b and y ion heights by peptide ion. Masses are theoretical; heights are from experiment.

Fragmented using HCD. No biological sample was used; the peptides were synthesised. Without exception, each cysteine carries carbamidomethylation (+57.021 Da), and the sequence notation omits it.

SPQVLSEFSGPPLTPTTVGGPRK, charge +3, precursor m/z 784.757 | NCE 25
147.1128 10 y1
185.0921 22 b2
313.1506 24 b3
412.2191 72 b4
456.7667 54 y9²⁺
507.2906 17 y10²⁺
514.3096 16 y5
525.3031 61 b5
612.3351 20 b6
660.8853 70 y13²⁺
689.3961 52 y14²⁺
732.9121 46 y15²⁺
741.3777 17 b7
806.4463 56 y16²⁺
870.9676 28 y17²⁺
888.4462 19 b8
912.5261 85 y9
914.4836 100 y18²⁺
971.0256 90 y19²⁺
975.4782 18 b9
1013.5738 23 y10
1020.5599 35 y20²⁺
1032.4996 13 b10
1084.5891 22 y21²⁺
1223.7107 17 y12

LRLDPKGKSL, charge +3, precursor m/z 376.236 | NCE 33
132.1019 6 y1
219.1339 5 y2
249.6554 4 b4²⁺
266.6763 2 y5²⁺
270.1924 15 b2
298.1818 1 b5²⁺
315.2027 36 y6²⁺
347.2289 3 y3
383.2765 4 b3
390.7400 1 b7²⁺
404.2504 16 y4
454.7874 1 b8²⁺
498.3035 100 b4
507.3087 1 y9²⁺
532.3453 29 y5
595.3562 1 b5
629.3981 1 y6
723.4512 1 b6
780.4727 1 b7

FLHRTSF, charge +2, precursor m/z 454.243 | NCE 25
166.0863 5 y1
253.1183 2 y2
261.1598 12 b2
277.6635 1 b4²⁺
324.1666 90 y5²⁺
328.1874 3 b5²⁺
371.7034 10 b6²⁺
380.7086 42 y6²⁺
398.2187 7 b3
510.2671 15 y4
554.3198 3 b4
647.3260 100 y5
655.3674 1 b5
742.3995 3 b6
760.4100 12 y6

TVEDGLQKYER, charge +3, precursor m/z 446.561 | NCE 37
175.1190 53 y1
201.1234 30 b2
298.1635 2 y4²⁺
304.1616 22 y2
362.1928 3 y5²⁺
418.7349 6 y6²⁺
447.2456 27 y7²⁺
467.2249 82 y3
504.7591 16 y8²⁺
569.2804 15 y9²⁺
595.3198 100 y4
618.8146 2 y10²⁺
723.3784 82 y5
836.4625 9 y6
893.4839 28 y7
1008.5109 17 y8
1137.5535 5 y9

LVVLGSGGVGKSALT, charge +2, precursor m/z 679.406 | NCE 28
120.0655 6 y1
213.1598 100 b2
233.1496 22 y2
304.1867 1 y3
312.2282 85 b3
391.2187 1 y4
425.3122 13 b4
438.7429 1 y10²⁺
467.2536 1 y11²⁺
482.3337 6 b5
484.3004 2 b11²⁺
519.3137 10 y5
523.7957 7 y12²⁺
527.8164 8 b12²⁺
563.3350 6 b13²⁺
569.3657 3 b6
573.3299 12 y13²⁺
576.3351 22 y6
619.8770 4 b14²⁺
622.8641 1 y14²⁺
626.3872 2 b7
675.4036 5 y7
732.4250 9 y8
782.4771 5 b9
789.4465 18 y9
839.4985 2 b10
876.4785 18 y10
933.5000 62 y11
967.5935 1 b11
1046.5841 29 y12
1054.6255 4 b12
1125.6626 24 b13
1145.6525 16 y13
1238.7467 2 b14
1244.7208 1 y14

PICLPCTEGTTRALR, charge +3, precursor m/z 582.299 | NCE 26
175.1190 1 y1
211.1441 14 b2
371.1747 14 b3
387.7327 3 y7²⁺
452.2540 1 y8²⁺
484.2588 6 b4
502.7778 1 y9²⁺
631.3195 62 y11²⁺
687.8616 22 y12²⁺
767.8769 100 y13²⁺
774.4581 1 y7
785.8895 1 b14²⁺
824.4189 14 y14²⁺
971.4325 1 b8

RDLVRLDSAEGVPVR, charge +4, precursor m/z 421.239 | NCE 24
175.1190 4 y1
186.1237 17 y3²⁺
235.6579 1 y4²⁺
272.1353 1 b2
274.1874 3 y2
328.6899 1 y6²⁺
342.8612 1 b9³⁺
364.2085 1 y7²⁺
371.2401 58 y3
385.2194 1 b3
385.8754 1 b10³⁺
400.2228 1 y11³⁺
404.8826 1 b11³⁺
434.7536 3 b7²⁺
465.2380 1 y9²⁺
470.3085 1 y4
478.2696 5 b8²⁺
484.2878 1 b4
513.7881 19 b9²⁺
527.3300 5 y5
578.3094 11 b10²⁺
606.8202 100 b11²⁺
656.3544 12 b12²⁺
727.4097 1 y7

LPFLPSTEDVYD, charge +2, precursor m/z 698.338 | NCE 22
134.0448 7 y1
297.1081 70 y2
358.2125 5 b3
471.2966 7 b4
885.4716 5 b8
925.3785 6 y8
1000.4986 30 b9
1099.5670 100 b10
1262.6304 5 b11

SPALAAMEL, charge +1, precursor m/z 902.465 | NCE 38
185.0921 39 b2
256.1292 100 b3
369.2133 17 b4
440.2504 18 b5
511.2875 16 b6